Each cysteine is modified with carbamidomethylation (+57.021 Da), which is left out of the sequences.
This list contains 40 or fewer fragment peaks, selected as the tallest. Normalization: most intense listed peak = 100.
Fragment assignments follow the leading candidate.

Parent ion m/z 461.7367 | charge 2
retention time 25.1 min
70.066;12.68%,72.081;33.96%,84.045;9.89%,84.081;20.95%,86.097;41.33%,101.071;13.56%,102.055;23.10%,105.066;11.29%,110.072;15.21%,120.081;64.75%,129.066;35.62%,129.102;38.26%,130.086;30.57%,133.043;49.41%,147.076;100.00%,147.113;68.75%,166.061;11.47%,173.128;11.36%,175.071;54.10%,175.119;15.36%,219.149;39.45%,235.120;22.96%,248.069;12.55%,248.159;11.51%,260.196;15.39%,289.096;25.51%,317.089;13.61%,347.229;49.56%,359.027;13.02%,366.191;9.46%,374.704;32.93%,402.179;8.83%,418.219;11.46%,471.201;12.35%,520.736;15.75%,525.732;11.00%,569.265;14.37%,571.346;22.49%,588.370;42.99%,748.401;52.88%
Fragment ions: 84.045 Imm-Q-17, 84.081 Imm-K-17, 86.097 Imm-L/I, 101.071 Imm-Q, 129.102 y1-18, 130.086 y1-17, 133.043 Imm-C(cam), 147.076 a2, 147.113 y1, 175.071 b2, 248.069 int. SC, 260.196 y2, 289.096 int. CQ, 317.089 b3-18, 347.229 y3, 366.191 y6-17(2+), 374.704 y6(2+), 402.179 int. CQL, 418.219 y7(2+), 571.346 y5-17, 588.370 y5, 748.401 y6
Match: SSCQLSIK
Assignment confidence: 0.99
Chemical formula: C37H67N11O14S
Calculated mass: 921.4590 Da
Stretches of unproven order: Q4-L5

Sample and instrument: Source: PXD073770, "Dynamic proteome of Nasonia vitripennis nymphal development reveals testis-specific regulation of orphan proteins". Sample origin: Nasonia vitripennis. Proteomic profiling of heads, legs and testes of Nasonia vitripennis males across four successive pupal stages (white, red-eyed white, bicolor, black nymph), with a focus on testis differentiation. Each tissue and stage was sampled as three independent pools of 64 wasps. Proteolysis was carried out with trypsin. The data come from Q Exactive HF.